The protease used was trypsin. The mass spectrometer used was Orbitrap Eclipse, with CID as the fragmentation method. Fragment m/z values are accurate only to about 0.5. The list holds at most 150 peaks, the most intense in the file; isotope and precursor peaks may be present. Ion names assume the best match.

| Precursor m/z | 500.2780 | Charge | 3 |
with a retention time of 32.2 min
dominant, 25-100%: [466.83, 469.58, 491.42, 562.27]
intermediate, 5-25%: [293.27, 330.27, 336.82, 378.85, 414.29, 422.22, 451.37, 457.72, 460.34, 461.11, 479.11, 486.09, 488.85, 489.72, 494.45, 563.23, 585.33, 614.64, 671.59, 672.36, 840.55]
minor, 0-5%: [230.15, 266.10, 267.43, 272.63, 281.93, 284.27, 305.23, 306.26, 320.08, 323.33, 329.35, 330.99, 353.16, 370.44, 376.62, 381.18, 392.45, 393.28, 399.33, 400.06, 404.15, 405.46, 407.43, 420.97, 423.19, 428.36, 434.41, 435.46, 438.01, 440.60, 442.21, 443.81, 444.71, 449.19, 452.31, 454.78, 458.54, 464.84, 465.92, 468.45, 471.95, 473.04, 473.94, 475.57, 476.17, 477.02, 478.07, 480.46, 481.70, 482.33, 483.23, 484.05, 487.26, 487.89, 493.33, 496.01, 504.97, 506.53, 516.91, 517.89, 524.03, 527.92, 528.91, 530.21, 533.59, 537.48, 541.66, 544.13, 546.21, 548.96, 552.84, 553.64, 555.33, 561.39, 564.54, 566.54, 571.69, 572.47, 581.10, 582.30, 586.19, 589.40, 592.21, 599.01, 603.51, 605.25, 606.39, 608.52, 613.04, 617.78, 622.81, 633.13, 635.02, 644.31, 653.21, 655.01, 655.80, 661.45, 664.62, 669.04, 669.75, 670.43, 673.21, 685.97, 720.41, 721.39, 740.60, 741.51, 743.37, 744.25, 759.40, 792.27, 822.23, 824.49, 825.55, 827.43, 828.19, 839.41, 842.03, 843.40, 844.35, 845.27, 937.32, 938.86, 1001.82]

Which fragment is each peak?
293.27 y5^2; 330.27 b3^2; 414.29 b5^2; 457.72 b6^2; 460.34 y9-H2O^2; 469.58 y9^2; 494.45 precursor-H2O^3; 562.27 b2; 563.23 b2 iso1; 585.33 y5; 586.19 y5 iso1; 672.36 y6; 673.21 y6 iso1; 743.37 y7; 827.43 b5; 840.55 y8

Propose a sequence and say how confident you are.
* (tmtpro)-EQPPASPEALR | near certain, 99%